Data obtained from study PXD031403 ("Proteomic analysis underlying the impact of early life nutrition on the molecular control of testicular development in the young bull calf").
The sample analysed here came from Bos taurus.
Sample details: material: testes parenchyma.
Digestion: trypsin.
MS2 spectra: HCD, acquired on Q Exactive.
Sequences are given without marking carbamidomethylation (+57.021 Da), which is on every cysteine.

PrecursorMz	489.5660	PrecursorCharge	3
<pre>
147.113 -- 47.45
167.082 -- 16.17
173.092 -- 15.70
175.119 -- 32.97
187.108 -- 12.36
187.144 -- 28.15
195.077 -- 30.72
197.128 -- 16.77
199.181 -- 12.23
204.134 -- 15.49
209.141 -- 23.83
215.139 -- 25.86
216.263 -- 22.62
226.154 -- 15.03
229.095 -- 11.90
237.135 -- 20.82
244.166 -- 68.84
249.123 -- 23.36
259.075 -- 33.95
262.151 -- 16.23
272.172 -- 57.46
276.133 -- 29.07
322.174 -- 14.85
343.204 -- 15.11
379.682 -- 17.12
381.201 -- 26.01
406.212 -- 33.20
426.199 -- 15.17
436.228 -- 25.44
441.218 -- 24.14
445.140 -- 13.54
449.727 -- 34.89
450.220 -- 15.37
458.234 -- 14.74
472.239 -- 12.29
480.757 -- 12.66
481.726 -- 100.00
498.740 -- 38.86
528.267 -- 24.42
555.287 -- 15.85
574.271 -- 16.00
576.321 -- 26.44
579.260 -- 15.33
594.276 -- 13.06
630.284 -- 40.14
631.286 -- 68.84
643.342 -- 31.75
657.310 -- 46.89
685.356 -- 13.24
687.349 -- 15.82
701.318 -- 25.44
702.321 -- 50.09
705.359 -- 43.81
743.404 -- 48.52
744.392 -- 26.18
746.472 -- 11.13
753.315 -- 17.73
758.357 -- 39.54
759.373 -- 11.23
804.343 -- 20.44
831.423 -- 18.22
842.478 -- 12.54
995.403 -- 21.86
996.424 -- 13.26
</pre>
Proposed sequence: GGNELDTDNHAVPK, 90%
PTMs: none
Precursor error: -2.4 ppm
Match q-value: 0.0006
From protein: Protein GOLM2 (GOLM2, A2VE10)
Residues: 202-215
Measured neutral mass: 1465.676 Da
Stretches of unproven order: G1-N3, D6-V12
Marked peaks:
<pre>
147.113 -- 47.45 <y1>
167.082 -- 16.17 <none>
173.092 -- 15.70 <none>
175.119 -- 32.97 <none>
187.108 -- 12.36 <none>
187.144 -- 28.15 <none>
195.077 -- 30.72 <none>
197.128 -- 16.77 <none>
199.181 -- 12.23 <none>
204.134 -- 15.49 <none>
209.141 -- 23.83 <none>
215.139 -- 25.86 <none>
216.263 -- 22.62 <none>
226.154 -- 15.03 <y2-H2O>
229.095 -- 11.90 <b3>
237.135 -- 20.82 <none>
244.166 -- 68.84 <y2>
249.123 -- 23.36 <none>
259.075 -- 33.95 <none>
262.151 -- 16.23 <none>
272.172 -- 57.46 <none>
276.133 -- 29.07 <none>
322.174 -- 14.85 <none>
343.204 -- 15.11 <none>
379.682 -- 17.12 <none>
381.201 -- 26.01 <none>
406.212 -- 33.20 <none>
426.199 -- 15.17 <none>
436.228 -- 25.44 <none>
441.218 -- 24.14 <none>
445.140 -- 13.54 <none>
449.727 -- 34.89 <none>
450.220 -- 15.37 <none>
458.234 -- 14.74 <none>
472.239 -- 12.29 <none>
480.757 -- 12.66 <none>
481.726 -- 100.00 <none>
498.740 -- 38.86 <y9++>
528.267 -- 24.42 <none>
555.287 -- 15.85 <y10++>
574.271 -- 16.00 <none>
576.321 -- 26.44 <none>
579.260 -- 15.33 <none>
594.276 -- 13.06 <none>
630.284 -- 40.14 <none>
631.286 -- 68.84 <none>
643.342 -- 31.75 <none>
657.310 -- 46.89 <none>
685.356 -- 13.24 <none>
687.349 -- 15.82 <none>
701.318 -- 25.44 <none>
702.321 -- 50.09 <none>
705.359 -- 43.81 <none>
743.404 -- 48.52 <none>
744.392 -- 26.18 <none>
746.472 -- 11.13 <none>
753.315 -- 17.73 <none>
758.357 -- 39.54 <none>
759.373 -- 11.23 <none>
804.343 -- 20.44 <none>
831.423 -- 18.22 <none>
842.478 -- 12.54 <none>
995.403 -- 21.86 <none>
996.424 -- 13.26 <none>
</pre>